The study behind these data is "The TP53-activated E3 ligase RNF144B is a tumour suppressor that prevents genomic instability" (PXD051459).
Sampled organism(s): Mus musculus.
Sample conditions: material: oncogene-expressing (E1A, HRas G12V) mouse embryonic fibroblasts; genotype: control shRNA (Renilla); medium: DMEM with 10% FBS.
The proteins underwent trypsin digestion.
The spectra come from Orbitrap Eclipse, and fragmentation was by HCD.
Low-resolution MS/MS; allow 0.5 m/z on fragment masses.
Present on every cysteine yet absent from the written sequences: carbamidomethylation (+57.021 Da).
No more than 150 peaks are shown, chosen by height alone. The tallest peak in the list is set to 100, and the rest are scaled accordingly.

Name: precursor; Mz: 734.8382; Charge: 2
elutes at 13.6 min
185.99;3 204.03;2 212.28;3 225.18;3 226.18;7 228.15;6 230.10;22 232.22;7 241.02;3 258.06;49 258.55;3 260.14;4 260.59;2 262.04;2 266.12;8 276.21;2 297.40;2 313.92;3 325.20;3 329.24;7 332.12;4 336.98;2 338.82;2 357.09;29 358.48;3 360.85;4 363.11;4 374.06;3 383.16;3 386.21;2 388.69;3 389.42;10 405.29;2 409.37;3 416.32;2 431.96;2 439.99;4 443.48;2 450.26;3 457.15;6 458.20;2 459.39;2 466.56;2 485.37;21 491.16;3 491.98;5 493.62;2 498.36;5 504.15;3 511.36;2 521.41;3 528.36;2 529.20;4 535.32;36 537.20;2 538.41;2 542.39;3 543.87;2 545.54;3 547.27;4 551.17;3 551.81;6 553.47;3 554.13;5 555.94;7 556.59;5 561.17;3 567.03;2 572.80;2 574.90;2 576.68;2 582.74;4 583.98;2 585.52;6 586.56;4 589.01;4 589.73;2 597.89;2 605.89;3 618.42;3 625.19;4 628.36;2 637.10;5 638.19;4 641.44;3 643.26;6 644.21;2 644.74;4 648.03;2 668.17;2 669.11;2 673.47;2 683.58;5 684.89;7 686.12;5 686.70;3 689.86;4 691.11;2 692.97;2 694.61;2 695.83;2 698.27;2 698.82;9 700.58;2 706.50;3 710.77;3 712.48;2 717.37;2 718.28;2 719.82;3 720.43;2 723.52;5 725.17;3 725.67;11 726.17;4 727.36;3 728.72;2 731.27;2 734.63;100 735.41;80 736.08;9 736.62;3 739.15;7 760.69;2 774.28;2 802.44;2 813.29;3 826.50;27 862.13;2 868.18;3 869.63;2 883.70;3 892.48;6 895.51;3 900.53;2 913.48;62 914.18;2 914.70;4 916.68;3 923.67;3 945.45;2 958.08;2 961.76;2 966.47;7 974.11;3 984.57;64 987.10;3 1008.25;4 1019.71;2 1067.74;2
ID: PCVQASSTSTSTSR
Confidence: 99%
Mods: only the fixed ones
Molecular formula: C56H97N19O25S
Monoisotopic mass: 1467.6624 Da
Bonds covered: 8 of 13
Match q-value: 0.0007
Taxon: Mus musculus
Precursor neutral mass: 1467.662 Da
Residues whose order the peaks leave open: P1-C2, T8-T10, T12-R14
Ion assignments: 230.10 [a2], 258.06 [b2], 329.24 [a3], 357.09 [b3], 363.11 [y3], 450.26 [y4], 485.37 [b4], 643.26 [b6], 644.21 [b6 13C], 725.67 [p-18^2], 739.15 [y7], 826.50 [y8], 913.48 [y9], 966.47 [y10-18], 984.57 [y10]